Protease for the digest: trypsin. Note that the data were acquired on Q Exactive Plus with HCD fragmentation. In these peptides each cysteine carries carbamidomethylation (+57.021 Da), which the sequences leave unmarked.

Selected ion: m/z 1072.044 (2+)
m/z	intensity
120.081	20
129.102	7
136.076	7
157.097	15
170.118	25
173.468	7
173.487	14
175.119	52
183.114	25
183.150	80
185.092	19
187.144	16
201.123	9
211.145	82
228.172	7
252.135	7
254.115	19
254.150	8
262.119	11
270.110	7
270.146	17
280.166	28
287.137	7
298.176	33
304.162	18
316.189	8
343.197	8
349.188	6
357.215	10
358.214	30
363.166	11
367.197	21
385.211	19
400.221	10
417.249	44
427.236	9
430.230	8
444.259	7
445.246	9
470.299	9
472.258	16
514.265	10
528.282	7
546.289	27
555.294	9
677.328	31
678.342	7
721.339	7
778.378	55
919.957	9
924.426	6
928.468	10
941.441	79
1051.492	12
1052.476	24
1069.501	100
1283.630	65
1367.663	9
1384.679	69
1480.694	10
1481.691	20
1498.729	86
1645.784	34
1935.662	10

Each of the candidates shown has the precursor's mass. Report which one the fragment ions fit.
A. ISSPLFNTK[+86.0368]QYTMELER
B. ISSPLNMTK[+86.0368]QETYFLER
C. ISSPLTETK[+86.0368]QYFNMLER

A, peptide ISSPLFNTK[+86.0368]QYTMELER.

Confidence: 0.90
Peaks accounted for:
120.081 immonium F
136.076 immonium Y
157.097 int. SP-CO
175.119 y1
183.114 b2-H2O
183.150 int. PL-CO
185.092 int. SP
201.123 b2
211.145 int. PL
262.119 int. FN
270.146 b3-H2O
280.166 int. SPL-H2O
287.137 y2-NH3
298.176 int. SPL
304.162 y2
316.189 int. TK[+86.0368]
343.197 int. K[+86.0368]Q
357.215 a4
358.214 int. PLF
363.166 int. FNT
367.197 b4-H2O
385.211 b4
400.221 y3-NH3
417.249 y3
430.230 int. NTK[+86.0368]
445.246 int. SPLF
472.258 int. PLFN
528.282 y4-H2O
546.289 y4
677.328 y5
778.378 y6
919.957 y14-NH3 2+
928.468 y14 2+
941.441 y7
1051.492 y8-H2O
1052.476 y8-NH3
1069.501 y8
1283.630 y9
1367.663 y10-NH3
1384.679 y10
1481.691 y11-NH3
1498.729 y11
1645.784 y12